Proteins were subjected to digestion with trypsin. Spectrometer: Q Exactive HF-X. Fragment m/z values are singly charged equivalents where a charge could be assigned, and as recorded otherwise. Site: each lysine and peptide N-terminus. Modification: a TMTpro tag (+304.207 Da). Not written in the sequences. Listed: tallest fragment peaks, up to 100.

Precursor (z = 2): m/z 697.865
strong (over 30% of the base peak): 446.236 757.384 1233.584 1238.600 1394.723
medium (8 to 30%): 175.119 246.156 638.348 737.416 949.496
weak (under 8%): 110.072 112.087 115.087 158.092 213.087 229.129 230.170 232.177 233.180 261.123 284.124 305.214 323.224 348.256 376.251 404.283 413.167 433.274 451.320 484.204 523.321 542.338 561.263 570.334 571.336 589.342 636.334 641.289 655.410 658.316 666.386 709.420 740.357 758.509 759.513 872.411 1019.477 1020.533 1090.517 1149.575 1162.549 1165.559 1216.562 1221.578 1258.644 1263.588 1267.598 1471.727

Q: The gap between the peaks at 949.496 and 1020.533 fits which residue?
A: The peaks are 71.037 apart, matching alanine (A) with residue mass 71.037.

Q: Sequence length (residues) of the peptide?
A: 10 amino acid residues.

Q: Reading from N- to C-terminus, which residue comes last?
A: R = arginine.

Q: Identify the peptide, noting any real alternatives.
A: AFDVPDAEAR (confidence 99%)

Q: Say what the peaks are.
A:
y1+ +R	175.119
y2+ +A	246.156
y4+ +AE	446.236
y5+ +D	561.263
y6+ +P	658.316
y7+ +V	757.384
y8+ +D	872.411
y9+ +F	1019.477
b1+ +A	376.251
b2+ +F	523.321
b3+ +D	638.348
b4+ +V	737.416
b6+ +PD	949.496
b7+ +A	1020.533
b8+ +E	1149.575
y1-NH3+	158.092
y2-NH3+	229.129
y6-NH3+	641.289
y7-NH3+	740.357
a1+	348.256
a4+	709.420
precursor+	1394.723
int PD	213.087
int PDA	284.124
int PDAE	413.167
int PDAEA	484.204
R-NH3 immonium	112.087
whole tag	305.214